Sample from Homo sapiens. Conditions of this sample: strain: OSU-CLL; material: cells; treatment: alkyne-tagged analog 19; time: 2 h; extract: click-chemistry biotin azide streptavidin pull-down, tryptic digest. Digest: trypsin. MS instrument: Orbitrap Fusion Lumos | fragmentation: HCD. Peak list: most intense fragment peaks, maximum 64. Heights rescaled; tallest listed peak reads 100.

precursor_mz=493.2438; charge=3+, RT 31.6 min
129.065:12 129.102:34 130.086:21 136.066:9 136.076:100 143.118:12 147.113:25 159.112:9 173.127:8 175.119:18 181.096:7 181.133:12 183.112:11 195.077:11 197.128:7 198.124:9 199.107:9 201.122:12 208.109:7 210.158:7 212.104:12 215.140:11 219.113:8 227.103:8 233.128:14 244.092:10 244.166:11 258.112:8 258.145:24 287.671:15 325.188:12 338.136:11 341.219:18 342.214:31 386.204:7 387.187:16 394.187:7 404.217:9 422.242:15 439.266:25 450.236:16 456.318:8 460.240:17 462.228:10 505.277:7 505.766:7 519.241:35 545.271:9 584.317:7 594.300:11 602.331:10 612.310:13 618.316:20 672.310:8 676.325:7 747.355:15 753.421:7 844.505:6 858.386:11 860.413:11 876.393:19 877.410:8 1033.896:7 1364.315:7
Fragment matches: y1 +K = 147.113, y3 +QE = 404.217, y4 +D = 519.241, y5 +V = 618.316, y6 +E = 747.355, y7 +E = 876.393, b3 +KVN = 342.214, b4 +P = 439.266, b5 +Y = 602.331, b7 +EE = 860.413, y1-H2O = 129.102, y1-NH3 = 130.086, y2-H2O = 258.145, y3-H2O = 386.204, y3-NH3 = 387.187, y7-H2O = 858.386, b2-H2O = 210.158, b3-NH3 = 325.188, b4-NH3 = 422.242, b5-H2O = 584.317, int. NP = 212.104, int. DQ = 244.092, imm. Y = 136.076
Interpretation: KVNPYEEVDQEK (prob. 0.99)
Modified residues: none | Formula: C64H100N16O24 | Matched intensity: 54% | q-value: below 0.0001 | From protein: Mitochondrial genome maintenance exonuclease 1 (MGME1, Q9BQP7) | Location: 40-51 | Precursor neutral mass: 1476.710 Da | Order not shown by the fragments: K1-N3, Q10-E11